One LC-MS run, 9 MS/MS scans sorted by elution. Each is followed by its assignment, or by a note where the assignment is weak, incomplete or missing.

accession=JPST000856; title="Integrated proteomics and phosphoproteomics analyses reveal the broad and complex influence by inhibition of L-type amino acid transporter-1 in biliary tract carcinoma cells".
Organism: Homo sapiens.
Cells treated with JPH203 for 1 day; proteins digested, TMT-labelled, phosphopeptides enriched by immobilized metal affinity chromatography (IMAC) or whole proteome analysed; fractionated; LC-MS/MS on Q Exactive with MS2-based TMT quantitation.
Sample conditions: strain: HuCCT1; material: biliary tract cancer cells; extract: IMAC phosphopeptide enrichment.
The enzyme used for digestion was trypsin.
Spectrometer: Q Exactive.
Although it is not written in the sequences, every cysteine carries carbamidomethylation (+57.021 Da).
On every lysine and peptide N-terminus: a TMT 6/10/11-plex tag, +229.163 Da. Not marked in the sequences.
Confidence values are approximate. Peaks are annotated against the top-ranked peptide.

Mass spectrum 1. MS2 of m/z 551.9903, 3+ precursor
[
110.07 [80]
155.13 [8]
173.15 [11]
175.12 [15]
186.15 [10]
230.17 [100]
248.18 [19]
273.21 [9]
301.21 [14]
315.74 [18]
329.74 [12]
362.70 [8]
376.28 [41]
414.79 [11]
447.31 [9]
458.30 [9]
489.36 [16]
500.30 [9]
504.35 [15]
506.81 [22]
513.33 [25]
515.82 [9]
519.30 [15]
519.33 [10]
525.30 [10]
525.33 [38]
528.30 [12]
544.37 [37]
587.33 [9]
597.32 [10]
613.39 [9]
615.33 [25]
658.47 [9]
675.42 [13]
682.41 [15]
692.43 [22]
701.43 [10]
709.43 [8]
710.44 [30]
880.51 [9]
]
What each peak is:
376.28 → y1 +K
447.31 → y2 +A
544.37 → y3 +P
301.21 → b1 +A
658.47 → b2 +K
329.74 → b2^2+
613.39 → y4-H3PO4
506.81 → b6-H3PO4^2+
273.21 → a1
519.33 → prec-H3PO4^3+
230.17 → whole tag
Peptide: AKPTSS[Phospho]PAK (prob. 0.80); alternatively AKPTS[Phospho]SPAK (prob. 0.10); alternatively AKPT[Phospho]SSPAK (prob. 0.05)

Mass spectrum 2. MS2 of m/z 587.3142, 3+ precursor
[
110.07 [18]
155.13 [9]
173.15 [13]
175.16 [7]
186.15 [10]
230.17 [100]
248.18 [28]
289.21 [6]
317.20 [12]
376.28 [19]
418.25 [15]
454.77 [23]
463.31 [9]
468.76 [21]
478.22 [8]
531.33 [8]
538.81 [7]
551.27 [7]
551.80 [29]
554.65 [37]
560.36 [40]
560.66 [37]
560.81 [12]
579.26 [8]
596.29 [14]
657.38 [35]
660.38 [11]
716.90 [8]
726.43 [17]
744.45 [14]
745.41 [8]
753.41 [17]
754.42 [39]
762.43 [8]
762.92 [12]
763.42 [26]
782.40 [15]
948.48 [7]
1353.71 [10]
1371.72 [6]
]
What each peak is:
376.28 → y1 +K
463.31 → y2 +S
560.36 → y3 +P
744.45 → y5 +PS
317.20 → b1 +S
726.43 → y5-H2O
289.21 → a1
230.17 → whole tag
Peptide: SCT[Phospho]KPSPSK isolated at M+1 (prob. 0.55); alternatively SCTKPS[Phospho]PSK isolated at M+1 (prob. 0.15); alternatively another sequence or form (prob. 0.30)

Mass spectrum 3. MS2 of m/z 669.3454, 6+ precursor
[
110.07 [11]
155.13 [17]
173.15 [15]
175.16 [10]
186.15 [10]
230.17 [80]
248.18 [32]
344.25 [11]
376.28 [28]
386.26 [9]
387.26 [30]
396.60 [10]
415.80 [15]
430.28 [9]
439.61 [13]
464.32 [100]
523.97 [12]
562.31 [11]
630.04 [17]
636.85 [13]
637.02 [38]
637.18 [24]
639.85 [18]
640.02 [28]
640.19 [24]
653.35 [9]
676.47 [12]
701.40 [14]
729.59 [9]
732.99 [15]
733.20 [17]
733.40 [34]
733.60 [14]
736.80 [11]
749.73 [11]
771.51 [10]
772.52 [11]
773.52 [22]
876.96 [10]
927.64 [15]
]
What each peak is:
376.28 → y1 +K
653.35 → b4
701.40 → b12-H2O^2+
110.07 → imm(H)
230.17 → whole tag
Peptide: QHASDALSPVLAEETFRYM[Oxidation]ILGTDRVEQMTK (prob. 0.30); alternatively another sequence or form (prob. 0.70)

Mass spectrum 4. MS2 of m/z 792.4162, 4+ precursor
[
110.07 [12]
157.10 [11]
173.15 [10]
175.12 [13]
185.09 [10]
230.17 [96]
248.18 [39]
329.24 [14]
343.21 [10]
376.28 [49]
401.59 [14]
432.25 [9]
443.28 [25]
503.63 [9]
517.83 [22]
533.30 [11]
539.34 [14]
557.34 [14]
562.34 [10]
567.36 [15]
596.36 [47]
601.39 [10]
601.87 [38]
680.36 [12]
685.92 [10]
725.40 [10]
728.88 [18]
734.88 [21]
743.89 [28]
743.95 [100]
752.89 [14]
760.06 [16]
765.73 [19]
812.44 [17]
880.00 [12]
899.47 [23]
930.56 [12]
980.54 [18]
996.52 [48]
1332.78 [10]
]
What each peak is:
376.28 → y1 +K
539.34 → y2 +Y
596.36 → y3 +G
329.24 → b1 +V
443.28 → b2 +N
517.83 → b5^2+ +PHK
567.36 → b6^2+ +V
601.87 → b7-H3PO4^2+
685.92 → b9-H3PO4^2+
880.00 → b13-H3PO4^2+
980.54 → b15-H3PO4^2+
110.07 → imm(H)
230.17 → whole tag
Peptide: VNPHKVS[Phospho]PASSVDSNIPSSQGYK isolated at M+1 (prob. 0.98)

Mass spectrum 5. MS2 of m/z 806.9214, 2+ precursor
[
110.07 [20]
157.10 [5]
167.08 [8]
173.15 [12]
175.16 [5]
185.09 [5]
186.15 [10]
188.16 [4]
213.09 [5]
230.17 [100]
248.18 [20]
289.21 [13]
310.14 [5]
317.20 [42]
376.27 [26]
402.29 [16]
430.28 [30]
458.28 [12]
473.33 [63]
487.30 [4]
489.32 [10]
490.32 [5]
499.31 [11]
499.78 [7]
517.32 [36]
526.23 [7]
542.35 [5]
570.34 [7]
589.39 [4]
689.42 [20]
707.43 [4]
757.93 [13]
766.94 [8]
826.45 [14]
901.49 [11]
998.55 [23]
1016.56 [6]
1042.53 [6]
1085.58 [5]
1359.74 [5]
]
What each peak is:
376.27 → y1 +K
473.33 → y2 +P
317.20 → b1 +S
430.28 → b2 +I
517.32 → b3 +S
826.45 → b6 +PPD
542.35 → y3-H3PO4
689.42 → y4-H3PO4
901.49 → y6-H3PO4
998.55 → y7-H3PO4
499.78 → y7-H3PO4^2+
1085.58 → y8-H3PO4
499.31 → b3-H2O
1042.53 → b8-H3PO4
289.21 → a1
402.29 → a2
489.32 → a3
757.93 → prec-H3PO4^2+
157.10 → internal-SP-CO
167.08 → internal-SP-H2O
185.09 → internal-SP
213.09 → internal-PD
310.14 → internal-PPD
230.17 → whole tag
Peptide: SISPPDFS[Phospho]PK (prob. 0.99)

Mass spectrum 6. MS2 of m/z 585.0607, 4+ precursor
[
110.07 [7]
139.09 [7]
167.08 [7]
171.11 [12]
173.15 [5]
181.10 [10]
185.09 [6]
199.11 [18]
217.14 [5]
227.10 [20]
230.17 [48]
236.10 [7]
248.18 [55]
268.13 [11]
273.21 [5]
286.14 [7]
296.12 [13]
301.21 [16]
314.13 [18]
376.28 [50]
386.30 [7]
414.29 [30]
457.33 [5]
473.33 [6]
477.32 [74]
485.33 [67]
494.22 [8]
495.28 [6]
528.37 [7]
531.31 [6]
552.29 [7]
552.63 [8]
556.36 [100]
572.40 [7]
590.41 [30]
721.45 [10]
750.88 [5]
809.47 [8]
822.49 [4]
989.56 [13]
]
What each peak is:
376.28 → y1 +K
477.32 → y2 +T
590.41 → y3 +L
721.45 → y4 +M
822.49 → y5 +T
301.21 → b1 +A
414.29 → b2 +L
485.33 → b3 +A
556.36 → b4 +A
572.40 → y3-H2O
989.56 → y7-NH3
495.28 → y7-NH3^2+
809.47 → b7-H3PO4
273.21 → a1
386.30 → a2
457.33 → a3
528.37 → a4
167.08 → internal-PS-H2O
171.11 → internal-PT-CO
181.10 → internal-PT-H2O
185.09 → internal-PS
199.11 → internal-PT
227.10 → internal-PE
268.13 → internal-SPT-H2O
286.14 → internal-SPT
296.12 → internal-PES-H2O
314.13 → internal-PES
230.17 → whole tag
Peptide: ALAAPSS[Phospho]PTPESPTMLTK (prob. 0.50); alternatively ALAAPSSPT[Phospho]PESPTMLTK (prob. 0.20); alternatively ALAAPS[Phospho]SPTPESPTMLTK (prob. 0.15); alternatively ALAAPSSPTPES[Phospho]PTMLTK (prob. 0.15)

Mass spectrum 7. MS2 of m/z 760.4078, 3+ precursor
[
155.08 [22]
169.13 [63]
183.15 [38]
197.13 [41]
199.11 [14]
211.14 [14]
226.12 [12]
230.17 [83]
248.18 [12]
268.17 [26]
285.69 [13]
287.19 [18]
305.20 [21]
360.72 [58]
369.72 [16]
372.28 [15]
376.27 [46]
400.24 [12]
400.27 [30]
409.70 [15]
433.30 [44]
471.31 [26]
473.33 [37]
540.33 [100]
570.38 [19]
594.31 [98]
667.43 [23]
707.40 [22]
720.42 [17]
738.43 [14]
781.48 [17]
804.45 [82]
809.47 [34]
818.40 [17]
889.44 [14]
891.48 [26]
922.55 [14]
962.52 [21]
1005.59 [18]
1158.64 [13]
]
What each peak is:
376.27 → y1 +K
473.33 → y2 +P
570.38 → y3 +P
285.69 → y3^2+
667.43 → y4 +P
818.40 → b7
889.44 → b8 +A
230.17 → whole tag
Peptide: MGNAAGSAEQPAGPAAPPPK isolated at M+2 (prob. 0.85); alternatively another sequence or form (prob. 0.15)

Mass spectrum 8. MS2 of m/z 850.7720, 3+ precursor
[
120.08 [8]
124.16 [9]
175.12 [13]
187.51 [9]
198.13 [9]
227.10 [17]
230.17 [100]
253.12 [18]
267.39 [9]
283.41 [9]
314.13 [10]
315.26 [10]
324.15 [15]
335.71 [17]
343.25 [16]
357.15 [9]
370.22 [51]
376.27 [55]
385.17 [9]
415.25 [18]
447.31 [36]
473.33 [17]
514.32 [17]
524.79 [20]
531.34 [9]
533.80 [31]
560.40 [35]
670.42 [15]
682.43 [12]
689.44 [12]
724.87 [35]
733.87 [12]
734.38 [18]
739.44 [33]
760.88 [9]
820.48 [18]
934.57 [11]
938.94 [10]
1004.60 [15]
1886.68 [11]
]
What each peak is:
376.27 → y1 +K
447.31 → y2 +A
560.40 → y3 +L
689.44 → y4 +Q[Deamidated]
820.48 → y5 +M
1004.60 → y7 +AL
415.25 → b3 +GAG
514.32 → b4 +V
670.42 → b5 +R
335.71 → b5^2+
533.80 → b9^2+
739.44 → b6-H2O
370.22 → b6-H2O^2+
524.79 → b9-H2O^2+
724.87 → b13-H3PO4^2+
314.13 → internal-PTD
385.17 → internal-PTDA
230.17 → whole tag
Peptide: GAGVRSPPDS[Phospho]PTDALMQ[Deamidated]LAK (prob. 0.90)

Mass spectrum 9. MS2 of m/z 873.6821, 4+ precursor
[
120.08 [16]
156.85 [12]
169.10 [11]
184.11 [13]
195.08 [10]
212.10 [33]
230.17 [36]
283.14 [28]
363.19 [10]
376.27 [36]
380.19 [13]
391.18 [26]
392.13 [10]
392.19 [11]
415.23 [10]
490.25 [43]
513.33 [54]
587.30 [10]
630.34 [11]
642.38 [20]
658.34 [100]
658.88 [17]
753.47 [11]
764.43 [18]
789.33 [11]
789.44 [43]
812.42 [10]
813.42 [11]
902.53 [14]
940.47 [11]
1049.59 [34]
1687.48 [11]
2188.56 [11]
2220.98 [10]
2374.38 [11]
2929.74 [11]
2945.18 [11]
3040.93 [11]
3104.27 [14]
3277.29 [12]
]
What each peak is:
376.27 → y1 +K
513.33 → y2 +H
642.38 → y3 +E
789.44 → y4 +F
902.53 → y5 +I
1049.59 → y6 +F
658.88 → y9^2+ +PAV
764.43 → y11^2+ +PN
283.14 → internal-NPA
380.19 → internal-PNPA
415.23 → internal-PAVF
120.08 → imm(F)
230.17 → whole tag
Peptide: CVPAPGAGASGGTS[Phospho]PSATQPNPAVFIFEHK isolated at M+1 (prob. 0.45); alternatively CVPAPGAGAS[Phospho]GGTSPSATQPNPAVFIFEHK isolated at M+1 (prob. 0.15); alternatively CVPAPGAGASGGTSPS[Phospho]ATQPNPAVFIFEHK isolated at M+1 (prob. 0.10); alternatively CVPAPGAGASGGT[Phospho]SPSATQPNPAVFIFEHK isolated at M+1 (prob. 0.10); alternatively another sequence or form (prob. 0.20)